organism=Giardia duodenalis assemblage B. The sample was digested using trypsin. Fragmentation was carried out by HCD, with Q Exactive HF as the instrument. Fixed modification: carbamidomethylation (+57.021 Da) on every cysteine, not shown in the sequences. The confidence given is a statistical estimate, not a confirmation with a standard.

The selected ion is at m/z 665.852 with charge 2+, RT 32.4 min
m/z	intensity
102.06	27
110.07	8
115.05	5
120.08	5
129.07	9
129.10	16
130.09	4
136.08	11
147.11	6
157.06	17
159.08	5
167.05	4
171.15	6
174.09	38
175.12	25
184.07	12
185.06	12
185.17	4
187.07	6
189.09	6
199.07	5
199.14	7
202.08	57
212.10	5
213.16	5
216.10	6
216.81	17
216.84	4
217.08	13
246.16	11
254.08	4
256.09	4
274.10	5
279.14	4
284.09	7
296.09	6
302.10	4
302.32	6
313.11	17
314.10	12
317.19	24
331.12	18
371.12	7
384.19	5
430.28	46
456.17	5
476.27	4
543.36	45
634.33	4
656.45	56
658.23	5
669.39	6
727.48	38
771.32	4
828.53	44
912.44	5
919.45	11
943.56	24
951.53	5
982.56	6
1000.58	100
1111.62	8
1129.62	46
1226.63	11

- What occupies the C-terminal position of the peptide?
  Arginine, written R.

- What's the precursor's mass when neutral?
  The calculation (m/z − 1.00728) × 2 returns 1329.689 Da.

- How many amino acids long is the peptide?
  13 amino acid residues.

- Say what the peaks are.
  102.06 = Imm-E, 159.08 = int(EG-CO), 174.09 = a2, 175.12 = y1, 184.07 = b2-H2O, 185.06 = b2-NH3, 187.07 = int(EG), 189.09 = int(SE-CO), 199.07 = int(SE-H2O), 202.08 = b2, 217.08 = int(SE), 246.16 = y2, 256.09 = int(SEG-H2O), 274.10 = int(SEG), 284.09 = int(EGD-H2O), 302.10 = int(EGD), 313.11 = b3-H2O, 314.10 = b3-NH3, 317.19 = y3, 331.12 = b3, 371.12 = b4-NH3, 430.28 = y4, 543.36 = y5, 656.45 = y6, 658.23 = b7-NH3, 727.48 = y7, 771.32 = b8-NH3, 828.53 = y8, 943.56 = y9, 982.56 = y10-H2O, 1000.58 = y10, 1111.62 = y11-H2O, 1129.62 = y11

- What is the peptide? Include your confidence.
  NSEGDTALIIAAR
Chance of being right: 99%
Other possibilities: none

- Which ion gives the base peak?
  m/z 1000.58 corresponds to y10, i.e. the last 10 residues (GDTALIIAAR), charge 1+.